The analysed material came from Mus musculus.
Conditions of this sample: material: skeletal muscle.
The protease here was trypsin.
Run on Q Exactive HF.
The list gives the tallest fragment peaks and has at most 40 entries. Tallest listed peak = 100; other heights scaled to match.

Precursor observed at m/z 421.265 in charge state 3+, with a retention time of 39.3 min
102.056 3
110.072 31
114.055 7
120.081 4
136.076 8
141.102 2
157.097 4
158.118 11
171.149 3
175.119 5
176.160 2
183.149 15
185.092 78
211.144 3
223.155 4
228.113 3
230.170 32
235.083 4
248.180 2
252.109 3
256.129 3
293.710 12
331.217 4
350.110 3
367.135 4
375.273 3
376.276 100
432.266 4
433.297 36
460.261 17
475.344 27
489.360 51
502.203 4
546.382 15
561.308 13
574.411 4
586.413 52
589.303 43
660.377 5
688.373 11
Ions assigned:
- y1, 376.28
- b3, 589.30
- whole tag, 230.17
- y2, 475.34
- b2, 460.26
- a3, 561.31
- b4, 688.37
- a4, 660.38
- b1, 331.22
- a2, 432.27
- y3, 574.41
- imm E, 102.06
Ranking:
- [TMT6plex]-TEEVVVK[TMT6plex] - 99%
Mods: a TMT 6/10/11-plex tag on the N-terminus and a TMT 6/10/11-plex tag on K7
Calculated monoisotopic mass: 1260.7695 Da
Matched intensity: 41%
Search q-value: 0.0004
Source protein: Titin (Ttn, A2ASS6)